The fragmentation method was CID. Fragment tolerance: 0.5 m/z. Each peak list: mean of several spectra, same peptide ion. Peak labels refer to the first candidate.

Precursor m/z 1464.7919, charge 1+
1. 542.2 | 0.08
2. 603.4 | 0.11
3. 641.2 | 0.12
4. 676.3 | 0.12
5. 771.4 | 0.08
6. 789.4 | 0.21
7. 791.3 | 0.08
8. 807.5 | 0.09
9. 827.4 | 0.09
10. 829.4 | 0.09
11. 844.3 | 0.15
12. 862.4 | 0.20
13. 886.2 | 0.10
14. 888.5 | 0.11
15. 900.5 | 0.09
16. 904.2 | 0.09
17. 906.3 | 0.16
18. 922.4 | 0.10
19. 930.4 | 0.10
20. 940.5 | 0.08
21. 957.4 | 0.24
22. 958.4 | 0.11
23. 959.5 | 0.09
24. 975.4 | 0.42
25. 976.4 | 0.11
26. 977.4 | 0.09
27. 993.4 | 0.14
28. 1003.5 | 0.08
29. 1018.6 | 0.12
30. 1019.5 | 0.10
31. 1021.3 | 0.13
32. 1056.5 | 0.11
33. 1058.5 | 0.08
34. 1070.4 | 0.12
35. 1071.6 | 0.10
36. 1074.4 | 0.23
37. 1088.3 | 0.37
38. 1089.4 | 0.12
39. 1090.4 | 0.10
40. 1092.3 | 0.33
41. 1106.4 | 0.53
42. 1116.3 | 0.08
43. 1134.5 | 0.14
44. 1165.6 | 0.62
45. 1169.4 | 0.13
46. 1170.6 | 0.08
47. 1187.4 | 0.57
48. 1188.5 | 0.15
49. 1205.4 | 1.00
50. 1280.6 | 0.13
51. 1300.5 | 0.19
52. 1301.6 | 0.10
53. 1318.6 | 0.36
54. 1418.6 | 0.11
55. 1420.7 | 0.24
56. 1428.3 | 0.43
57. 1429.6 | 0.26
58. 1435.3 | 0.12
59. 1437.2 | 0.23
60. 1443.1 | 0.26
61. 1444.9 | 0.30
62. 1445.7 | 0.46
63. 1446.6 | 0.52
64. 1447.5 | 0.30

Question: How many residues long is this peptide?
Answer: 12 residues long.

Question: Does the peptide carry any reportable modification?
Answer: Nope.

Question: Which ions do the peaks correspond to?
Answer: {"y5": 603.4, "y6": 789.4, "y9": 1165.6, "y10": 1280.6, "b6": 676.3, "b7": 862.4, "b8": 975.4, "b9": 1106.4, "b10": 1205.4, "b11": 1318.6, "b7-H2O": 844.3, "b8-H2O": 957.4, "b9-H2O": 1088.3, "b10-H2O": 1187.4, "p-H2O": 1446.6, "b8-H2O M+1": 958.4, "b8 M+1": 976.4, "b9-H2O M+1": 1089.4, "b10-H2O M+1": 1188.5}

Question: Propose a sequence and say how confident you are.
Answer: ALDFTQWLMVLK (0.99)